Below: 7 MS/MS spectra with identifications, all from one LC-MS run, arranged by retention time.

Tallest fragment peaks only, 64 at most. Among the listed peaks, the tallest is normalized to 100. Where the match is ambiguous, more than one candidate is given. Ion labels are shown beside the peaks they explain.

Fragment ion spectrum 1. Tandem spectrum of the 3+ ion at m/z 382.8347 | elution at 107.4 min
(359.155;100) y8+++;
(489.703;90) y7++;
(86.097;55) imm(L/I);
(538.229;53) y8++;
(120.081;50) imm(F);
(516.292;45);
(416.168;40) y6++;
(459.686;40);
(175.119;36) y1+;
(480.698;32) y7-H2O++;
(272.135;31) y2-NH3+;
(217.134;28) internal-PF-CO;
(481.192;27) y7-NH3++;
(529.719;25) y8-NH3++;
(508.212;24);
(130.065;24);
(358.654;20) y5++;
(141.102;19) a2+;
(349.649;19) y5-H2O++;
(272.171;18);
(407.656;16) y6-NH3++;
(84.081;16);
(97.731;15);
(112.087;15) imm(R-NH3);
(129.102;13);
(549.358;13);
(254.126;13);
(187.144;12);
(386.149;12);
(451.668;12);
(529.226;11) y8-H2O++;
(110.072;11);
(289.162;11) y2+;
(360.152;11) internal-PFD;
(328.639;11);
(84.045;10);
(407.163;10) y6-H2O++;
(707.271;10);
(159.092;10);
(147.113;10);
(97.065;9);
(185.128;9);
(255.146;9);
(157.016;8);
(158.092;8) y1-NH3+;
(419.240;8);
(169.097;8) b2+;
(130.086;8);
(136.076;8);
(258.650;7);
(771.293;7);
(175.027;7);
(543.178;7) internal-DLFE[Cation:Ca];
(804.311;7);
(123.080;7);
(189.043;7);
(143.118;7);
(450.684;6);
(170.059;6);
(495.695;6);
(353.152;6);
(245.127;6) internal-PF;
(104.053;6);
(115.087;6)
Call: APFDLFENR + a calcium ion in place of two protons (+37.947 Da) (site open) - 90%

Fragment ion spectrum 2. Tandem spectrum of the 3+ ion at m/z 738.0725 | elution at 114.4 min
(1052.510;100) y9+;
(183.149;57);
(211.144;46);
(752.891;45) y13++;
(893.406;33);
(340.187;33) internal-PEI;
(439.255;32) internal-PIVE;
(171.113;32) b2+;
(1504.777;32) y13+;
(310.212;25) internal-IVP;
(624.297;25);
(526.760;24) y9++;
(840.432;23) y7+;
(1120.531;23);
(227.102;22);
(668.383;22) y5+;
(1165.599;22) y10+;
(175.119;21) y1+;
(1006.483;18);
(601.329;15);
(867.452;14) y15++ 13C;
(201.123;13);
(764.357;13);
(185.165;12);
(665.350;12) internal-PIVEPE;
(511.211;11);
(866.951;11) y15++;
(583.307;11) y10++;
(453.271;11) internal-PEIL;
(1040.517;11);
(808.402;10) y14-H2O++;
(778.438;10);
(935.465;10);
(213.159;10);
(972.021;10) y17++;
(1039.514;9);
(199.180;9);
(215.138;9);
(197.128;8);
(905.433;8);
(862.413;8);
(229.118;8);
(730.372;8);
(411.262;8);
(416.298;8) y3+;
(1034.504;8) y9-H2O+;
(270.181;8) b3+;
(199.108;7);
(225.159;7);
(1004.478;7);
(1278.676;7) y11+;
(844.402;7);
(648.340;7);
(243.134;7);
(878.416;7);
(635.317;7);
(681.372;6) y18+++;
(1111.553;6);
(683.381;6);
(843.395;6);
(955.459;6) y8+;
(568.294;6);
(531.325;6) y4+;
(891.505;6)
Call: GIVPIVEPEILPDGDHDLKR - 99%

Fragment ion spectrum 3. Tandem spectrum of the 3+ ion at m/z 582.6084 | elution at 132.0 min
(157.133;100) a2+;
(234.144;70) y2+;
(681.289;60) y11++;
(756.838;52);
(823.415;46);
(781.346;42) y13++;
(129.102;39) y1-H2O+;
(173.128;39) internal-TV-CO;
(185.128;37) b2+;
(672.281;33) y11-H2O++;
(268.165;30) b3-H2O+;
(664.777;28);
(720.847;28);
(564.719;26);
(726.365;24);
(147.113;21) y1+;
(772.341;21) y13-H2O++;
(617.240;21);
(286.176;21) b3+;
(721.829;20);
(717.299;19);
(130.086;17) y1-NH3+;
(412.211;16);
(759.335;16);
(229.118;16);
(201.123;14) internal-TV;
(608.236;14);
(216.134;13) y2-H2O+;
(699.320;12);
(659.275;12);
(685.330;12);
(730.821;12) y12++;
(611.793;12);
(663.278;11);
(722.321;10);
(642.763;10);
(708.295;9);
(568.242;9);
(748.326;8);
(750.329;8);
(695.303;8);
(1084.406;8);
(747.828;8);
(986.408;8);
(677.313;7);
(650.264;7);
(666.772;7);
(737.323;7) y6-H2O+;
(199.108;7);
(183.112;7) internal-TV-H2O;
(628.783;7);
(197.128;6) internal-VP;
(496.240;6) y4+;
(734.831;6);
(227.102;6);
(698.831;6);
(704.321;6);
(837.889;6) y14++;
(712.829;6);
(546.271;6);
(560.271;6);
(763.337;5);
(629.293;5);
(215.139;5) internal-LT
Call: ALTVPELTQQMFDSK and a calcium ion in place of two protons (+37.947 Da), position not fixed by the fragments - 90%

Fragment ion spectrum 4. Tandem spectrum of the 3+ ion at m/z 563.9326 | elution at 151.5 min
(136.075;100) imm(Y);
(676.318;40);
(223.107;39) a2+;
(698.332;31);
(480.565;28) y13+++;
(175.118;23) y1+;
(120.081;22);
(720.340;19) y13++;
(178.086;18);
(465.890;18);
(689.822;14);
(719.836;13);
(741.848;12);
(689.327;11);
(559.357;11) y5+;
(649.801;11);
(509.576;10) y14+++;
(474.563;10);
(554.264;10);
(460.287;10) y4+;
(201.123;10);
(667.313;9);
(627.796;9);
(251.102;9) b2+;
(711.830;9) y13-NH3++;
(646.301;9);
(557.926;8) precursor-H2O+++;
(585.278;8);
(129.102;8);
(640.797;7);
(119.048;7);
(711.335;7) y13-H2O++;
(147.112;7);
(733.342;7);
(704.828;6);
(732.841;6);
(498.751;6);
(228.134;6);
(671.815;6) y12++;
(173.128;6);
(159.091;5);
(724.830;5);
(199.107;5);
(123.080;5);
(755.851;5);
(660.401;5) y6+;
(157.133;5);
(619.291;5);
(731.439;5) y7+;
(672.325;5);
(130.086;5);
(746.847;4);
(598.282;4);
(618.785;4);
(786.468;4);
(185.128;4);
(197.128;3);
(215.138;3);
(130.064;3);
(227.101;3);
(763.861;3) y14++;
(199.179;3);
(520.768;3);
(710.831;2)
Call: YSPEEIAMATVTALR plus a calcium ion in place of two protons (+37.947 Da), site not determined - 90%

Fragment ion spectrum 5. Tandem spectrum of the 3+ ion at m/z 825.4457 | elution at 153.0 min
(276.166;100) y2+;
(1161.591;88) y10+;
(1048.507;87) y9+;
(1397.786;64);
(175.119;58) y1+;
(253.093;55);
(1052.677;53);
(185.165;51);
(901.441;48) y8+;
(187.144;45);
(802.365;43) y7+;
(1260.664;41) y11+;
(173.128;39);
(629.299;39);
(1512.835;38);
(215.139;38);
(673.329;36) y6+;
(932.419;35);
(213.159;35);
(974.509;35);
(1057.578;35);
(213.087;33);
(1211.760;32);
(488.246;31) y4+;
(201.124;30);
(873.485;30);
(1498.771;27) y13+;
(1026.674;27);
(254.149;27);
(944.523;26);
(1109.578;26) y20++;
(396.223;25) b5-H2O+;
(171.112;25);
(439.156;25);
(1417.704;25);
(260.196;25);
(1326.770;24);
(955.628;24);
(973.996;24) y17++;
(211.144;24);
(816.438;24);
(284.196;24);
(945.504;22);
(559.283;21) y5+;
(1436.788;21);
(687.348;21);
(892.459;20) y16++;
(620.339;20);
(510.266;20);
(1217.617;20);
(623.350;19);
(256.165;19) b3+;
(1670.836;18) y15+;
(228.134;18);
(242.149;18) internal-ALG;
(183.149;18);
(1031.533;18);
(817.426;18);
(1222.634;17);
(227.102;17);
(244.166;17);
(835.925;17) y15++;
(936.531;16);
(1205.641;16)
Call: AALGTLYLTATHVIFVENAPDTR isolated at M+1 - 99%

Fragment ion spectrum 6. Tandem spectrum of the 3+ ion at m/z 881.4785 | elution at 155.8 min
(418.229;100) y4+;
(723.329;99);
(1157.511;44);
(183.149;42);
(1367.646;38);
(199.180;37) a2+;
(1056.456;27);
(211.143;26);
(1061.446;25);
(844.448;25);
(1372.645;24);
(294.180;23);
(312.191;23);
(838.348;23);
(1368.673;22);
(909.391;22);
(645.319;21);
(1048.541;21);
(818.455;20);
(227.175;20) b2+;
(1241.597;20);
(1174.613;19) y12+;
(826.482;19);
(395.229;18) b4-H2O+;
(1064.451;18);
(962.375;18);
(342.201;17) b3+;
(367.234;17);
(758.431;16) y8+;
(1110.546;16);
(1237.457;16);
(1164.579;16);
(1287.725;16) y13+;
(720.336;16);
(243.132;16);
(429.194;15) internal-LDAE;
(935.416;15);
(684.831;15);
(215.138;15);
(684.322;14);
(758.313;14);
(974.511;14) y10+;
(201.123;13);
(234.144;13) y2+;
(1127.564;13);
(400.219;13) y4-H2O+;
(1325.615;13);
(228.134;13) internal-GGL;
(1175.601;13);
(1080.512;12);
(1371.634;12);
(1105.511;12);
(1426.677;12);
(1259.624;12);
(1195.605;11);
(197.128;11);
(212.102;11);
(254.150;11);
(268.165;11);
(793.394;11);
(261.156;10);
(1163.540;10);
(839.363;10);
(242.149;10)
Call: ILDAELEAELEKLSLSEGGLIPSSK isolated at M+1 - 90%

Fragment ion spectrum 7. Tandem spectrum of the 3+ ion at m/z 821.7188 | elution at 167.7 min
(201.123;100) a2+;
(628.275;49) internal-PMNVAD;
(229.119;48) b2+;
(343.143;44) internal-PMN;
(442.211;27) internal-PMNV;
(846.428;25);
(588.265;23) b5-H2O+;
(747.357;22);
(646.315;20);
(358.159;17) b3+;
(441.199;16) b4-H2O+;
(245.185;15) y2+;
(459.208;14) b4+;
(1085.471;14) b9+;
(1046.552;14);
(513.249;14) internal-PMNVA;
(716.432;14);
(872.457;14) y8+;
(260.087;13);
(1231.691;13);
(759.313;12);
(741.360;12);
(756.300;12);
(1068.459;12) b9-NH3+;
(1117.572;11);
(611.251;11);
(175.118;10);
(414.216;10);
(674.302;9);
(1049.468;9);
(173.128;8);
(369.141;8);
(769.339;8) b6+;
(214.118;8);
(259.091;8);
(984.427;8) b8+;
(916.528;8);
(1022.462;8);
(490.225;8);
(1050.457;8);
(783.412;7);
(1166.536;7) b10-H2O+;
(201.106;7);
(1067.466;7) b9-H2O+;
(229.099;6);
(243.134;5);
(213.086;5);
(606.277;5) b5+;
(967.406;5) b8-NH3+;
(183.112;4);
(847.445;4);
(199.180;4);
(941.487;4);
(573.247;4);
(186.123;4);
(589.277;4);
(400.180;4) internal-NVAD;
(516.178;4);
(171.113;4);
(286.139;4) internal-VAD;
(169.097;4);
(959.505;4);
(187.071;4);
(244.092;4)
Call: DIETFYNTTVEEM[Oxidation]PMNVADLI isolated at M+2 - 90%

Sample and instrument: Sampled organism(s): Mus musculus. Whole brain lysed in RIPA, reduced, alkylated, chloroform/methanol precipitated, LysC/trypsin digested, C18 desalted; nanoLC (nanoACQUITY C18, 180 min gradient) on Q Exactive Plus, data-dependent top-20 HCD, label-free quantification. Recorded for this sample: material: whole brain; genotype: microglia-specific Grb2 knockout (Cx3cr1-Cre Grb2 fl/fl); health: hydrocephalus. The proteins were cleaved with trypsin. Instrument: Q Exactive Plus; fragmentation: HCD.